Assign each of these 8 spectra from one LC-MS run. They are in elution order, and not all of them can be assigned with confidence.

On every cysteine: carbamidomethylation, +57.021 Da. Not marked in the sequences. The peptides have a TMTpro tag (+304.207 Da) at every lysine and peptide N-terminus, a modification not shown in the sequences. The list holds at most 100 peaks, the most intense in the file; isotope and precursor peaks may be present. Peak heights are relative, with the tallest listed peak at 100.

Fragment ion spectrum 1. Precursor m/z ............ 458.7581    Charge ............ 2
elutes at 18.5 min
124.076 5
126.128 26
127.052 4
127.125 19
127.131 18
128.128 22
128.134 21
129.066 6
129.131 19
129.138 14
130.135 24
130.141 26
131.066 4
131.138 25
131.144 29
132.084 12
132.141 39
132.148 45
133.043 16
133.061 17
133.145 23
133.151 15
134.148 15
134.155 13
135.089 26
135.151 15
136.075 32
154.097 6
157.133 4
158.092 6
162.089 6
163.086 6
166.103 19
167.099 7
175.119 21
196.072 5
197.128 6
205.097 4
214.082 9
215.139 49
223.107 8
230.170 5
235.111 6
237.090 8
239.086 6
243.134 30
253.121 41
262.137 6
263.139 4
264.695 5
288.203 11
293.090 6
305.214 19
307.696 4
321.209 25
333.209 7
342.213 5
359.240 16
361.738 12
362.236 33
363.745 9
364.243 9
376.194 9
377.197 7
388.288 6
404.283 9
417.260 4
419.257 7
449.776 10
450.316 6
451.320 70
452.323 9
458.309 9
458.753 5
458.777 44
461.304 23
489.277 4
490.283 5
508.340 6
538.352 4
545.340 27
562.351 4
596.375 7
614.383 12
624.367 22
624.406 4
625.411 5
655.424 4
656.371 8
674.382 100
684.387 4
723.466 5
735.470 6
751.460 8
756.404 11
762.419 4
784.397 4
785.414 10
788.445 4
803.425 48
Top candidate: no confident match

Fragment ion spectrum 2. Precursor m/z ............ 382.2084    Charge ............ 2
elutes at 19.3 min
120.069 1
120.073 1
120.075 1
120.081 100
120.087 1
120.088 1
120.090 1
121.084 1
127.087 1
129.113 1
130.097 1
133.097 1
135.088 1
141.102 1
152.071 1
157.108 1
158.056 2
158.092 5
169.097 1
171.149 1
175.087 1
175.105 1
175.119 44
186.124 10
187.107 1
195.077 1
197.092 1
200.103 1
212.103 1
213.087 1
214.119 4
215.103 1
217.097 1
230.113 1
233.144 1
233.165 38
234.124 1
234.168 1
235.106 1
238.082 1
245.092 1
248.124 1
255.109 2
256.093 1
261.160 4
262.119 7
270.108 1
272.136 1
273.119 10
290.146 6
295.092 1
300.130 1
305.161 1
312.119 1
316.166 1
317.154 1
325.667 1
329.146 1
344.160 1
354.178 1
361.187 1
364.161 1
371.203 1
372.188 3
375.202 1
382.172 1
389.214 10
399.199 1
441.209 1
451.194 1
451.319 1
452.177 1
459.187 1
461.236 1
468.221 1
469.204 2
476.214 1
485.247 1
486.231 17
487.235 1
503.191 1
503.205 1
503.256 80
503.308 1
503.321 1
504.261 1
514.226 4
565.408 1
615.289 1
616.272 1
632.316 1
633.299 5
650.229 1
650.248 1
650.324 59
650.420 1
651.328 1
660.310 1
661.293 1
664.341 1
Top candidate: no reliable match

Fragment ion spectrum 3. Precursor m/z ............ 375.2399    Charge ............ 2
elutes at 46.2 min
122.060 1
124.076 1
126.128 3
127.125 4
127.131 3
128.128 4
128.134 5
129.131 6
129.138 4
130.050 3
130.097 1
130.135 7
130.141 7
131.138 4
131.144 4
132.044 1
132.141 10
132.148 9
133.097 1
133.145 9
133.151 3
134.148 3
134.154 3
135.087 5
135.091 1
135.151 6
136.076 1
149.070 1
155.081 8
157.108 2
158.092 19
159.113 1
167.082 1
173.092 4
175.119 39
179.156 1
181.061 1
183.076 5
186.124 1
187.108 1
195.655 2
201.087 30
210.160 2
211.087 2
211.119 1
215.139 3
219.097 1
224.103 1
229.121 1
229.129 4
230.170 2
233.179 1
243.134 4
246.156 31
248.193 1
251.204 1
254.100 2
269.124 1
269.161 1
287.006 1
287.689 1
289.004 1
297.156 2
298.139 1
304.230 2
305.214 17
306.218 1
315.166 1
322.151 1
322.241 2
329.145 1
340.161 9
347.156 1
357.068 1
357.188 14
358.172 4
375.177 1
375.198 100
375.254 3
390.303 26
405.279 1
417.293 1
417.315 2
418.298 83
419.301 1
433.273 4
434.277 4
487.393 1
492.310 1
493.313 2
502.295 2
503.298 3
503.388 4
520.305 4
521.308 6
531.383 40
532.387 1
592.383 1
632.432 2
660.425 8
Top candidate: no peptide assigned

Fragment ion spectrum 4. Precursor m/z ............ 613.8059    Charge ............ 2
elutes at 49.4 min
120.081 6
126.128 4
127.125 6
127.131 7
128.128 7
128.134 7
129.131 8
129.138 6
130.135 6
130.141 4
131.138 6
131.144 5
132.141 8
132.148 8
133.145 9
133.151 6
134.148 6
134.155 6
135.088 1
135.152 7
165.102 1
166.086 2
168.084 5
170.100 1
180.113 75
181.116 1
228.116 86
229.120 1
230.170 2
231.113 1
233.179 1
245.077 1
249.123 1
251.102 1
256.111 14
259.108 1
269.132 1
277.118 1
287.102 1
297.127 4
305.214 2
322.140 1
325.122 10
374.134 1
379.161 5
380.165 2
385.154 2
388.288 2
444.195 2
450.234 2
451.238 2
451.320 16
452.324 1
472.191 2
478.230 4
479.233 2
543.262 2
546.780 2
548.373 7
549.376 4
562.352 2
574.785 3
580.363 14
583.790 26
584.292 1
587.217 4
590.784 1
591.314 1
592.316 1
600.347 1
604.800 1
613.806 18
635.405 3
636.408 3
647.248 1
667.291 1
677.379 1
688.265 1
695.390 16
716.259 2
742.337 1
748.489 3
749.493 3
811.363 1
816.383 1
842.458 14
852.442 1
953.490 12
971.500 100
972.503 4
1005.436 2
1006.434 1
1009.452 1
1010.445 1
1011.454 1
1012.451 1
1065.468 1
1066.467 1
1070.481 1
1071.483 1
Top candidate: unknown

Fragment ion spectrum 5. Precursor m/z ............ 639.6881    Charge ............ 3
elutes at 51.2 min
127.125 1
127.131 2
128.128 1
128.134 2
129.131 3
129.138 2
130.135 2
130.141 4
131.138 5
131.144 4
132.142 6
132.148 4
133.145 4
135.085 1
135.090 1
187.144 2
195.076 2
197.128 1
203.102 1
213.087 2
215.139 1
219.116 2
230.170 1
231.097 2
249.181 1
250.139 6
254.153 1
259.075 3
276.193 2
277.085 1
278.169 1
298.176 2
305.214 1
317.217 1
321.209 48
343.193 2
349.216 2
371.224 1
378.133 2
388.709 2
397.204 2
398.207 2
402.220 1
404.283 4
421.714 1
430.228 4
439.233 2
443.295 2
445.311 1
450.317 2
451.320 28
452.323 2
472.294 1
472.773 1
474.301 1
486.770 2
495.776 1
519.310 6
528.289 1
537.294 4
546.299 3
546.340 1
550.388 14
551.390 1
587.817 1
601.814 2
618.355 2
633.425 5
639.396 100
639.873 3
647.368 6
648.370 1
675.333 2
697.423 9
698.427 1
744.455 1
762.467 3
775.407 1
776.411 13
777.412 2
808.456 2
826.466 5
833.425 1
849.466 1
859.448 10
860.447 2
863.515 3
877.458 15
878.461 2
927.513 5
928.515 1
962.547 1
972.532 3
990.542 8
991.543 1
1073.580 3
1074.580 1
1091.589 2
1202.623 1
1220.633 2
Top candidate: no reliable match

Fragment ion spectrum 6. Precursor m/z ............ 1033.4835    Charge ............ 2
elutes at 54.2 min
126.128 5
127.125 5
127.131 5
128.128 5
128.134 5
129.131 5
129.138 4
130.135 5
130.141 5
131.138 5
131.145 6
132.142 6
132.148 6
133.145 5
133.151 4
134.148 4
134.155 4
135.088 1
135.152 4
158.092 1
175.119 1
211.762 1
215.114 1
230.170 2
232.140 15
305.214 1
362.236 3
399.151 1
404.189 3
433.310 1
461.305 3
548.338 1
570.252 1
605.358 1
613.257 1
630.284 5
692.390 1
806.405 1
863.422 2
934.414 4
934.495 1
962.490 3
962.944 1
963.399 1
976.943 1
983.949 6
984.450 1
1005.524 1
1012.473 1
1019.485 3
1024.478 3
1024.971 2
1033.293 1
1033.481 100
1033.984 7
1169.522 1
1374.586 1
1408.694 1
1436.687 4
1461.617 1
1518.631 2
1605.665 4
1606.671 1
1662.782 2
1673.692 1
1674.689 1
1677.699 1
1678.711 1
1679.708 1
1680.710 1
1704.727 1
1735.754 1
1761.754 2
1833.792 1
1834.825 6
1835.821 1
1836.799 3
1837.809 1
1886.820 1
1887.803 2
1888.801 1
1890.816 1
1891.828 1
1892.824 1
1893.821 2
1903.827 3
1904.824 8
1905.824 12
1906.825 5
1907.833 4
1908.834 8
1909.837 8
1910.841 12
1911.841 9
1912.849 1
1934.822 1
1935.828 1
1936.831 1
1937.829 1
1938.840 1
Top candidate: unknown

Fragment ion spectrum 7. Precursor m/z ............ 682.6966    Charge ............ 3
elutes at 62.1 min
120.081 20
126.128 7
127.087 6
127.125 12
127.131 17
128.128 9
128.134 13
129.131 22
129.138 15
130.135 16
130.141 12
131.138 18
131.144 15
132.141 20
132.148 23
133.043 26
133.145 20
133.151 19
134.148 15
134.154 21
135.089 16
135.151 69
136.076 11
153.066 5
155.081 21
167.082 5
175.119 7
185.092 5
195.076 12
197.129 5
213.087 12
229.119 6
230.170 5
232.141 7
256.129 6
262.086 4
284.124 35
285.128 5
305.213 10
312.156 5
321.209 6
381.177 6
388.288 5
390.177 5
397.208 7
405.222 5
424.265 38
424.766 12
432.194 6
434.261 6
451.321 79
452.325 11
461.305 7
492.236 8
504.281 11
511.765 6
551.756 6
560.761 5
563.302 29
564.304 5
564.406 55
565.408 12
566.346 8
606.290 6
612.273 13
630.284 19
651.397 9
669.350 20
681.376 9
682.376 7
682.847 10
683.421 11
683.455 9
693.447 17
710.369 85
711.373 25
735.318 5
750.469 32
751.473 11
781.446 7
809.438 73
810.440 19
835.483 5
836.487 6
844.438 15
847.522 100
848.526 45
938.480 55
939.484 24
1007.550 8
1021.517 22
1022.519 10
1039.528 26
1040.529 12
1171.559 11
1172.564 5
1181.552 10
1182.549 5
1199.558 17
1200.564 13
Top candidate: EEFVETCPGELK, probability 99%
Chemical formula: C78[13C]14H146N16[15N]4O29S; Source protein: Microtubule-associated protein 2 (Map2, P20357); Protein's organism: Mus musculus; Order not shown by the fragments: none
Assigned peaks:
120.081	imm(F)
126.128	reporter
127.087	internal PG-CO
127.125	reporter
127.131	reporter
128.128	reporter
128.134	reporter
129.131	reporter
129.138	reporter
130.135	reporter
130.141	reporter
131.138	reporter
131.144	reporter
132.141	reporter
132.148	reporter
133.043	imm(C(cam))
133.145	reporter
133.151	reporter
134.148	reporter
134.154	reporter
135.151	reporter
155.081	internal PG
229.119	internal VE
262.086	internal TC
284.124	internal PGE
285.128	internal PGE isotope
305.213	intact tag
397.208	internal PGEL
424.265	y5^2
424.766	y5^2 isotope
434.261	b1
451.321	y1
452.325	y1 isotope
504.281	y6^2
563.302	b2
564.304	b2 isotope
564.406	y2
565.408	y2 isotope
693.447	y3
710.369	b3
711.373	b3 isotope
750.469	y4
751.473	y4 isotope
781.446	a4
809.438	b4
810.440	b4 isotope
847.522	y5
848.526	y5 isotope
938.480	b5
939.484	b5 isotope
1007.550	y6
1021.517	b6-H2O
1022.519	b6-H2O isotope
1039.528	b6
1040.529	b6 isotope
1171.559	a7
1172.564	a7 isotope
1181.552	b7-H2O
1182.549	b7-H2O isotope
1199.558	b7
1200.564	b7 isotope

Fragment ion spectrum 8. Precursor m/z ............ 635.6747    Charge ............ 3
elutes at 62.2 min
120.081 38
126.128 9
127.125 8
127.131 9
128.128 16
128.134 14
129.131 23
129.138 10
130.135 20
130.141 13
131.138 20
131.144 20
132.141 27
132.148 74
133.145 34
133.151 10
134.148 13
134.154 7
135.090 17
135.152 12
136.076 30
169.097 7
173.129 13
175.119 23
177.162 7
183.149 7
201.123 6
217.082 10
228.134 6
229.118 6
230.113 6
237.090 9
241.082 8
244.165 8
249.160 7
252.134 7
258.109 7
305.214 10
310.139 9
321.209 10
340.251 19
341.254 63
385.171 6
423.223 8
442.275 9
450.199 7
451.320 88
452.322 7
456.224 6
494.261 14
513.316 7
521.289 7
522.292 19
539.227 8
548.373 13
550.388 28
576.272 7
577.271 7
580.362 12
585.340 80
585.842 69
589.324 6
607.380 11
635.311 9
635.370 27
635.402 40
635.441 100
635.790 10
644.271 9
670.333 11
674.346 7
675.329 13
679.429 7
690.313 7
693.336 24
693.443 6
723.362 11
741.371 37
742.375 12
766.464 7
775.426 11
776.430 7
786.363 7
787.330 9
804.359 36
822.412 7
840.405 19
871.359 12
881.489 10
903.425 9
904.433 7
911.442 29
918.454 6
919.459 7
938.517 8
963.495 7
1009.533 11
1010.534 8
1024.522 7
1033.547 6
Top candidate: DDGTFALDSEVK, probability 98%
Chemical formula: C71[13C]14H135N15[15N]4O29; Order not shown by the fragments: D1-T4
Assigned peaks:
120.081	imm(F)
126.128	reporter
127.125	reporter
127.131	reporter
128.128	reporter
128.134	reporter
129.131	reporter
129.138	reporter
130.135	reporter
130.141	reporter
131.138	reporter
131.144	reporter
132.141	reporter
132.148	reporter
133.145	reporter
133.151	reporter
134.148	reporter
134.154	reporter
135.152	reporter
305.214	intact tag
451.320	y1
452.322	y1 isotope
550.388	y2
675.329	b4-H2O
679.429	y3
693.336	b4
766.464	y4
840.405	b5
881.489	y5
911.442	b6
1024.522	b7

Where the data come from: Sampled organism(s): Mus musculus. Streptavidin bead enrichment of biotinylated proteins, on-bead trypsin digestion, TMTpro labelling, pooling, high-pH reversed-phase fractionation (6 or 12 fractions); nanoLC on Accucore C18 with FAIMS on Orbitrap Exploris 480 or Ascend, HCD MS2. Conditions of this sample: extract: streptavidin-enriched biotinylated proteins; fraction: fraction 3. The peptides result from digestion with trypsin. Fragmentation by HCD.